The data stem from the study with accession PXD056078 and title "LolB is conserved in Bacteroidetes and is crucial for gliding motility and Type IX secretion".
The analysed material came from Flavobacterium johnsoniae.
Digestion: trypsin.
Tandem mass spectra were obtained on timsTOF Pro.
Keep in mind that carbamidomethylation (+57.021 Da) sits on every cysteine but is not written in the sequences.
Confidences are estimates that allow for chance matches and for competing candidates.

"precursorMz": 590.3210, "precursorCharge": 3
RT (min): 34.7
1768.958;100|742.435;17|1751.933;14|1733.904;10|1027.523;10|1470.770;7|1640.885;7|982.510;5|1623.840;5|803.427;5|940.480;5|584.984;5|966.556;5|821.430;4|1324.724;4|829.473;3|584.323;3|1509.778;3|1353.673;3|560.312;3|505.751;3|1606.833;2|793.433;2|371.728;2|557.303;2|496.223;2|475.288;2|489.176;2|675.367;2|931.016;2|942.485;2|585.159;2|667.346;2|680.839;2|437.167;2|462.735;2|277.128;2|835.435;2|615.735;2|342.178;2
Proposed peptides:
1. KGIEFLDHSPGNTLIK - 75%
Ion assignments: 742.435: y7, 371.728: y7²⁺, 829.473: y8, 966.556: y9, 1470.770: y13, 1640.885: y15, 803.427: b7, 940.480: b8, 1027.523: b9, 1509.778: b14, 1623.840: y15-NH3, 557.303: b5-H2O, 505.751: b9-NH3²⁺, 584.323: prec-H2O³⁺, 1768.958: prec